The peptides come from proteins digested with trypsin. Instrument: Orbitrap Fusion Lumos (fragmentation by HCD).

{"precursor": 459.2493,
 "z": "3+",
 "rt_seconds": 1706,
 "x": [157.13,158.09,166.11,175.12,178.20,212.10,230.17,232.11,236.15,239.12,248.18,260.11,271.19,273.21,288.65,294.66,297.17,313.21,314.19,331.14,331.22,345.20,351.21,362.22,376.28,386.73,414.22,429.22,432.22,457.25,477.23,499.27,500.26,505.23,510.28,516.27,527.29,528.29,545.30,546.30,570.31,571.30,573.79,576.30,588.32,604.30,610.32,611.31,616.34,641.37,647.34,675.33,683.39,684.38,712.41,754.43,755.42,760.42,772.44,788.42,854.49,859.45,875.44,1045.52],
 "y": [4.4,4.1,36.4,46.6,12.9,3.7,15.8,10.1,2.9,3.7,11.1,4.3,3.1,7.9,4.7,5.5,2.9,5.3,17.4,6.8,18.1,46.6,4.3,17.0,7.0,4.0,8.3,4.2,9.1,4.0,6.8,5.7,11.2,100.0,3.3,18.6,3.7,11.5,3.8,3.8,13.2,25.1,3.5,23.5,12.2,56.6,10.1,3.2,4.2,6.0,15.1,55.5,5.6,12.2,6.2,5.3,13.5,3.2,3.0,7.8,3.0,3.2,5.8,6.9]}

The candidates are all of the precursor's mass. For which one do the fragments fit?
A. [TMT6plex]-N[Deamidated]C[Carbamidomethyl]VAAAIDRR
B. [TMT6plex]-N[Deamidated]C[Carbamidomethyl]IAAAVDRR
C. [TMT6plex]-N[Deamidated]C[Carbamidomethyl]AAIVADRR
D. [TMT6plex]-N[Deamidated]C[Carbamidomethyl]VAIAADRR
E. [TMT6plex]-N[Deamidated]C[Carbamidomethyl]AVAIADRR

Choose D, [TMT6plex]-N[Deamidated]C[Carbamidomethyl]VAIAADRR. Matched b and y ion counts: 12 for A, 8 for B, 9 for C, 16 for D and 10 for E.

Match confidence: near certain, 99%
Peak annotations:
| m/z | ion |
|---|---|
| 505.23 | b2 |
| 604.30 | b3 |
| 675.33 | b4 |
| 345.20 | b1 |
| 175.12 | y1 |
| 166.11 | y2^2+ |
| 571.30 | y5-17 |
| 576.30 | a3 |
| 516.27 | y9^2+ |
| 331.22 | y2 |
| 314.19 | y2-17 |
| 230.17 | intact tag |
| 647.34 | a4 |
| 755.42 | y7-17 |
| 570.31 | y5-18 |
| 588.32 | y5 |
| 684.38 | y6-17 |
| 500.26 | y4-17 |
| 232.11 | internal C[Carbamidomethyl]V-28 |
| 788.42 | b5 |
| 1045.52 | b8 |
| 331.14 | internal C[Carbamidomethyl]VA |
| 477.23 | a2 |
| 499.27 | y4-18 |
| 683.39 | y6-18 |
| 294.66 | y5^2+ |
| 313.21 | y2-18 |
| 754.43 | y7-18 |
| 351.21 | y6^2+ |
| 260.11 | internal C[Carbamidomethyl]V |
| 429.22 | y3-17 |
| 158.09 | y1-17 |
| 386.73 | y7^2+ |
| 859.45 | b6 |
| 760.42 | a5 |
| 854.49 | y8-17 |
| 772.44 | y7 |